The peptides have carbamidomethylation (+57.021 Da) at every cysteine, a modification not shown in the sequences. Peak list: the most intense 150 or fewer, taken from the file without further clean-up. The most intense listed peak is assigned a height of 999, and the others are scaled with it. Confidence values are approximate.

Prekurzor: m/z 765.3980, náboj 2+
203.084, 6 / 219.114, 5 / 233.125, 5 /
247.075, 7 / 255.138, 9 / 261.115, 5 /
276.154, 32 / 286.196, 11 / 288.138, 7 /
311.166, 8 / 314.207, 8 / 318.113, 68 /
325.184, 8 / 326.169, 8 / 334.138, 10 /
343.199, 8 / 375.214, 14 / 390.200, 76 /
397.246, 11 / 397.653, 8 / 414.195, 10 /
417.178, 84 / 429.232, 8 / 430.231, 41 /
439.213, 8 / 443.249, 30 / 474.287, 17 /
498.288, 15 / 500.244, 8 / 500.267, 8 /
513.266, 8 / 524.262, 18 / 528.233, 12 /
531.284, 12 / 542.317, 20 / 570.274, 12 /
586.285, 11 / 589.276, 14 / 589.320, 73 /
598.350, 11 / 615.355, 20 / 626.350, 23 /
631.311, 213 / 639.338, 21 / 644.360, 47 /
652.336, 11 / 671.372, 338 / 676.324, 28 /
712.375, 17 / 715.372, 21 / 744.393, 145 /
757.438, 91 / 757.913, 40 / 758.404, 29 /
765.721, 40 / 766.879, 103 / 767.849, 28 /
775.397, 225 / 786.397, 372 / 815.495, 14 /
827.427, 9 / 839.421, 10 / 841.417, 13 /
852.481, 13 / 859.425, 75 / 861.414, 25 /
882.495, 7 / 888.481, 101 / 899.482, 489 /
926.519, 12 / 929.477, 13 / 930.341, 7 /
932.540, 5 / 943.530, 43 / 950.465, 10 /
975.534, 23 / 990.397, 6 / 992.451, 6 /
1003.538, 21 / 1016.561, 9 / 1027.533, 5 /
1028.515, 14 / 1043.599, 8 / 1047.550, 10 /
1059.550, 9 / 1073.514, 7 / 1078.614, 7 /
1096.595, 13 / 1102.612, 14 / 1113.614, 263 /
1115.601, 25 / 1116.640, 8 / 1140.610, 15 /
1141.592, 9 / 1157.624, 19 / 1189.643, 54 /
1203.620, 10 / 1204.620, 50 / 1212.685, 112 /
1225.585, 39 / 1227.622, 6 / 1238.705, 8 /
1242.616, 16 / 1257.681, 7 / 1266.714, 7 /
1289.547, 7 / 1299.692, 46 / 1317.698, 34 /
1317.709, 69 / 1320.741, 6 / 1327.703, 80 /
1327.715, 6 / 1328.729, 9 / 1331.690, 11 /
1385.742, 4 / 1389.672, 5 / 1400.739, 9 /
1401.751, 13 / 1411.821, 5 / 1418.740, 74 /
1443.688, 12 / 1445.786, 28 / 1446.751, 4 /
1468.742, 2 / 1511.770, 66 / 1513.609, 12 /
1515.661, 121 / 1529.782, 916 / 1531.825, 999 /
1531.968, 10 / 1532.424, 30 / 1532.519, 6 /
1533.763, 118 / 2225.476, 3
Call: AMDVK[hydroxyisobutyryl]LDPALQDK, 90%
Mass error: +0.5 ppm
From protein: Golgi apparatus protein 1 (Glg1, Q61543)
Residues: 622-634
Measured neutral mass: 1528.781 Da
Labelled peaks:
b2	203.084
b3	318.113
int LDP	326.169
y3	390.200
b4	417.178
int DVK[hydroxyisobutyryl]	429.232
int K[hydroxyisobutyryl]LD	443.249
int DVK[hydroxyisobutyryl]L	542.317
b5	631.311
y6	671.372
b6	744.393
y7	786.397
b7-H2O	841.417
b7	859.425
y8	899.482
y9-NH3	1096.595
y9	1113.614
b10	1140.610
y10	1212.685
y11	1327.703
prec	1529.782

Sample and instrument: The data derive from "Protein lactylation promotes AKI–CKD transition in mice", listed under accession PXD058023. Organism(s): Mus musculus. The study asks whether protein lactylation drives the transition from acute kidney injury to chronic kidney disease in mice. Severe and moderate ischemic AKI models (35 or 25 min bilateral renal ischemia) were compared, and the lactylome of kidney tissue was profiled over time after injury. Experimental condition: material: kidney. Protease used: trypsin. The instrument used was timsTOF Pro. Multiply charged fragments may be listed at their singly charged m/z, since the data were charge-deconvoluted.